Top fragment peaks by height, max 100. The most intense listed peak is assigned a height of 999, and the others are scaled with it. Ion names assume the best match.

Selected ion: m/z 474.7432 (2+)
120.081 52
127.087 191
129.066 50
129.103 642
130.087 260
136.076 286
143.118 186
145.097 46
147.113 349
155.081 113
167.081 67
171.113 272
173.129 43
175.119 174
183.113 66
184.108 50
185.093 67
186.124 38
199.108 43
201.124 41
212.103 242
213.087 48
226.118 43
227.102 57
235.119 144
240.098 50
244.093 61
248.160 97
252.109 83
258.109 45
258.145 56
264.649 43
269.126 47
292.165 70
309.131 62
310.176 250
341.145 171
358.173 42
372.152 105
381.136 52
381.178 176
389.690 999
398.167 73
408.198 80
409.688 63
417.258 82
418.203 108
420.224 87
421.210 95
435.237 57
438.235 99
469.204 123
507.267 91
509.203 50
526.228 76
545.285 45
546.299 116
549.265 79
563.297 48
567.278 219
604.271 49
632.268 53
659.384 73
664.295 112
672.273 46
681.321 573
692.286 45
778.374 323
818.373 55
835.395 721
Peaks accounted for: y6++ (389.690), y7 (835.395), y1-H2O (129.103), y5 (681.321), y1 (147.113), y6 (778.374), immonium Y (136.076), b2 (171.113), y1-NH3 (130.087), y2 (310.176), int(PN) (212.103), y4 (567.278), int(GP-CO) (127.087), a2 (143.118), y6-NH3++ (381.178), int(PNE) (341.145), int(PNEQ) (469.204), int(GP) (155.081), y5-NH3 (664.295), y7++ (418.203), int(NEQ) (372.152), y3 (438.235), y3-NH3 (421.210), y3-H2O (420.224), y4-H2O (549.265), int(GPNE) (398.167), y2-H2O (292.165), y7-NH3++ (409.688), int(NE) (244.093), y7-NH3 (818.373), int(PNEQY) (632.268), int(EQ-H2O) (240.098), int(PN-CO) (184.108), int(GPN) (269.126), int(EQ) (258.109)
ID: LGPNEQYK (prob. 0.99)
Theoretical neutral mass: 947.4712 Da
Precursor mass error: +0.6 ppm
Bonds covered: 7 of 7
Source protein: Cytochrome c oxidase subunit NDUFA4 (Ndufa4, Q62425)
Position in protein: 57-64
Precursor neutral mass: 947.472 Da

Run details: The biological material was derived from Mus musculus. Sample details: material: kidney mitochondrial membranes; genotype: wild type; health: healthy; time: age 4-5 weeks. Protease used: trypsin. Mass spectrometer Q Exactive HF, fragmentation HCD.